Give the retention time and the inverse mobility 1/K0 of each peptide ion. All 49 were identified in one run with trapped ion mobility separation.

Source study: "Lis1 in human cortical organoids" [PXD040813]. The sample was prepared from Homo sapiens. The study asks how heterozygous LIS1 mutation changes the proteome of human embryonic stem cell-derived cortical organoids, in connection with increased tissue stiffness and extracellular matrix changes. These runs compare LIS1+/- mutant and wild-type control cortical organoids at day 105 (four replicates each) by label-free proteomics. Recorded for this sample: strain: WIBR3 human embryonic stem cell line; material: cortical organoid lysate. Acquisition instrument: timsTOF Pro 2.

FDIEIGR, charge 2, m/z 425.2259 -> 1/K0 0.753, RT 44.5 min
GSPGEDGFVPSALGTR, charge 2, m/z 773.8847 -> 1/K0 0.976, RT 47.5 min
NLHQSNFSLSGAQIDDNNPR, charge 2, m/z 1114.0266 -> 1/K0 1.160, RT 38.3 min
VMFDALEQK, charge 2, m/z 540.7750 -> 1/K0 0.846, RT 43.2 min
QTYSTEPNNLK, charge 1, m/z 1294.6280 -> 1/K0 1.531, RT 15.4 min
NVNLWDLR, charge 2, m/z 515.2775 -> 1/K0 0.819, RT 54.3 min
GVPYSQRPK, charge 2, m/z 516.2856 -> 1/K0 0.828, RT 7.3 min
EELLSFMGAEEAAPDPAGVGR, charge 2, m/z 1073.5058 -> 1/K0 1.162, RT 69.6 min
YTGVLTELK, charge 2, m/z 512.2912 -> 1/K0 0.828, RT 40.0 min
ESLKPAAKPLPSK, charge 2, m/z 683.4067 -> 1/K0 0.935, RT 11.5 min
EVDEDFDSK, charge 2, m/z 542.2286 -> 1/K0 0.830, RT 16.4 min
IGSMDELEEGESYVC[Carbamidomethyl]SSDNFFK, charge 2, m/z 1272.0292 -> 1/K0 1.236, RT 72.3 min
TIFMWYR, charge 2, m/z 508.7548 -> 1/K0 0.813, RT 58.2 min
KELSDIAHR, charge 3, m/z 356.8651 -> 1/K0 0.672, RT 8.2 min
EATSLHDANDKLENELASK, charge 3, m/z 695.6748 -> 1/K0 0.879, RT 34.0 min
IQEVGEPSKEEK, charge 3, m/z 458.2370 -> 1/K0 0.762, RT 8.7 min
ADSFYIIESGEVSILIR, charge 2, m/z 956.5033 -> 1/K0 1.099, RT 103.8 min
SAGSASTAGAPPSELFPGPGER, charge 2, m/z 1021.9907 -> 1/K0 1.105, RT 47.1 min
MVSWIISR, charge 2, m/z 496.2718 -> 1/K0 0.790, RT 50.7 min
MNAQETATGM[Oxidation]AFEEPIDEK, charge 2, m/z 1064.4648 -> 1/K0 1.124, RT 43.2 min
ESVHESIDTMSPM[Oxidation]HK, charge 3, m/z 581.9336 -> 1/K0 0.800, RT 17.4 min
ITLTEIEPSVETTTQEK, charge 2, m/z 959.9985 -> 1/K0 1.097, RT 53.7 min
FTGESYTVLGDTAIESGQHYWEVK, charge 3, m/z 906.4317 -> 1/K0 1.067, RT 65.7 min
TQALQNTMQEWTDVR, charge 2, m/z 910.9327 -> 1/K0 1.094, RT 54.8 min
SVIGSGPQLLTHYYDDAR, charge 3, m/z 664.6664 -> 1/K0 0.857, RT 55.2 min
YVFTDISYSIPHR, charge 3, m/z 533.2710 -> 1/K0 0.795, RT 54.8 min
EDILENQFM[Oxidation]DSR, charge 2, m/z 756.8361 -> 1/K0 0.979, RT 43.7 min
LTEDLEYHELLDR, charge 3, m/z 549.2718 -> 1/K0 0.802, RT 49.8 min
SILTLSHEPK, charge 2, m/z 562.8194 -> 1/K0 0.890, RT 25.4 min
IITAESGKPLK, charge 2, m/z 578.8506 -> 1/K0 0.893, RT 13.6 min
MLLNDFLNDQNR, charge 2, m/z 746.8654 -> 1/K0 0.967, RT 62.9 min
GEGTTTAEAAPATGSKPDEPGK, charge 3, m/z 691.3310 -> 1/K0 0.861, RT 13.8 min
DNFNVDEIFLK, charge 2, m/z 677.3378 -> 1/K0 0.923, RT 70.7 min
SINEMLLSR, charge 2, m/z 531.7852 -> 1/K0 0.833, RT 42.6 min
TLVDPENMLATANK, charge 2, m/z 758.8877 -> 1/K0 1.007, RT 55.2 min
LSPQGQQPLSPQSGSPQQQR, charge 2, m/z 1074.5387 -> 1/K0 1.134, RT 24.8 min
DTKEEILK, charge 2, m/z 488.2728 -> 1/K0 0.829, RT 12.2 min
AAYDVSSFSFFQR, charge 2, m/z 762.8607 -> 1/K0 0.992, RT 65.2 min
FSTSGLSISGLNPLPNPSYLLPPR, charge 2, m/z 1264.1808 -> 1/K0 1.275, RT 89.2 min
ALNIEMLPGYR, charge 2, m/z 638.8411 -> 1/K0 0.888, RT 58.0 min
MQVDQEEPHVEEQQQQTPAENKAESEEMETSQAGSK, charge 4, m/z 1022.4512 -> 1/K0 0.928, RT 32.4 min
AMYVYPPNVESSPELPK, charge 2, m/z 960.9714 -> 1/K0 1.129, RT 56.3 min
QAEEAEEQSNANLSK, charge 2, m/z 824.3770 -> 1/K0 0.980, RT 11.5 min
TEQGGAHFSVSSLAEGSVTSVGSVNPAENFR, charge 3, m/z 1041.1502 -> 1/K0 1.013, RT 67.7 min
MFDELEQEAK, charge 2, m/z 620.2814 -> 1/K0 0.909, RT 41.5 min
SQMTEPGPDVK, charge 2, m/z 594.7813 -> 1/K0 0.863, RT 17.1 min
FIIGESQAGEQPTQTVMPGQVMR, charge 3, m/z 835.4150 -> 1/K0 0.927, RT 59.9 min
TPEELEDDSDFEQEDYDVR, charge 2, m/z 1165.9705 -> 1/K0 1.159, RT 50.5 min
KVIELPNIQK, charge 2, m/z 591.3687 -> 1/K0 0.882, RT 35.4 min